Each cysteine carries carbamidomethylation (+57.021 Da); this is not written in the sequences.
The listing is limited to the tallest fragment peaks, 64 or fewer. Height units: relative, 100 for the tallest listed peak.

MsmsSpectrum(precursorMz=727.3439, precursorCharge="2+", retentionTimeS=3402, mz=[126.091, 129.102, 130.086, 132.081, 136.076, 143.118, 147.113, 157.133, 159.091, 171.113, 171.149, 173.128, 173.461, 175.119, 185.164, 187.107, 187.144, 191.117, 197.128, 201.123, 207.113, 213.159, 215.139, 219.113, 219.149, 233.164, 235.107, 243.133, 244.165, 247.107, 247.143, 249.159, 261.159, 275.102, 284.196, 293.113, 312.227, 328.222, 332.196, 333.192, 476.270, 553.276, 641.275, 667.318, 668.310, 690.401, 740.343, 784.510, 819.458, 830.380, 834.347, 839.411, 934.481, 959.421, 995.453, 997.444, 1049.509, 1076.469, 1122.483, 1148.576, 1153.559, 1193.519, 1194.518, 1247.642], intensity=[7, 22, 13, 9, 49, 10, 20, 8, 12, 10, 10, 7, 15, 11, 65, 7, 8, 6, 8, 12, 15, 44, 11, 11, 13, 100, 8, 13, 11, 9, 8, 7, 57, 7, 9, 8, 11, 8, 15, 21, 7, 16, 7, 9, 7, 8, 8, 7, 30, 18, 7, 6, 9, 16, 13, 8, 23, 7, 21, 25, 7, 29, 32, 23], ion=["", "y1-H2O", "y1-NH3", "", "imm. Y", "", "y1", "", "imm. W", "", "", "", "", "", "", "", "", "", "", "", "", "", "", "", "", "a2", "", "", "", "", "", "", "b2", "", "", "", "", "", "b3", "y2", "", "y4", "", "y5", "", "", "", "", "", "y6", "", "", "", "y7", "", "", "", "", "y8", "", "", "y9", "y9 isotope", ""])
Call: IFAYEYNGYWK (prob. 50%); else LFAYEYNGYWK (prob. 50%)
Precursor neutral mass: 1452.673 Da

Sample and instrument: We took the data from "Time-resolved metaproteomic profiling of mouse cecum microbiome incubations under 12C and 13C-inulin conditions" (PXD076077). Proteins were proteolysed with trypsin. Which instrument and fragmentation? Orbitrap Fusion and HCD.